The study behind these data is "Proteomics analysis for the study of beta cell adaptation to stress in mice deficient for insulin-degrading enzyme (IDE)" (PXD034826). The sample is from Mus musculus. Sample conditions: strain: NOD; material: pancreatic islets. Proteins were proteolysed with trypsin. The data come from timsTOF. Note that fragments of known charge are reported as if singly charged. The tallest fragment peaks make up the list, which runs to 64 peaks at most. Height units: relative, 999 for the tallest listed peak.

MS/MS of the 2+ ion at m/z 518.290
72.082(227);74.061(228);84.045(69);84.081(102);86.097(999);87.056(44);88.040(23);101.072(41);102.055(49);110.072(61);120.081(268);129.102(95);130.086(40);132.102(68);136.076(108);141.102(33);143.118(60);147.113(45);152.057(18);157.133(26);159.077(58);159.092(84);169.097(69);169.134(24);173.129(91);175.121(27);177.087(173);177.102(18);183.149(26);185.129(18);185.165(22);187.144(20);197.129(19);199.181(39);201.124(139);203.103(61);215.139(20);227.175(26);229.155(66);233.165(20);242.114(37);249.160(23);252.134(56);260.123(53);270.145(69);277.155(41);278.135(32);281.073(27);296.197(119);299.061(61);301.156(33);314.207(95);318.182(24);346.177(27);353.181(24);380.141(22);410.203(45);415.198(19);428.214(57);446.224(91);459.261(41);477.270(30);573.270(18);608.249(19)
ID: LSILYPATTG (prob. 98%)
Modified residues: none
Formula: C48H78N10O15
Bonds covered: 5 of 9
Protein's organism: Mus musculus
Specificity: one end was not made by the enzyme
Assignments:
- 74.061: imm T
- 86.097: imm L/I
- 136.076: imm Y
- 141.102: int. PA-CO
- 159.077: y2-H2O
- 169.097: int. PA
- 173.129: a2
- 177.087: y2
- 199.181: int. IL-CO
- 201.124: b2
- 203.103: int. TT
- 227.175: int. IL
- 249.160: int. LY-CO
- 252.134: int. PAT-H2O
- 260.123: y3-H2O
- 270.145: int. PAT
- 277.155: int. LY
- 278.135: y3
- 296.197: b3-H2O
- 314.207: b3
- 428.214: y5-H2O
- 446.224: y5
- 477.270: int. SILY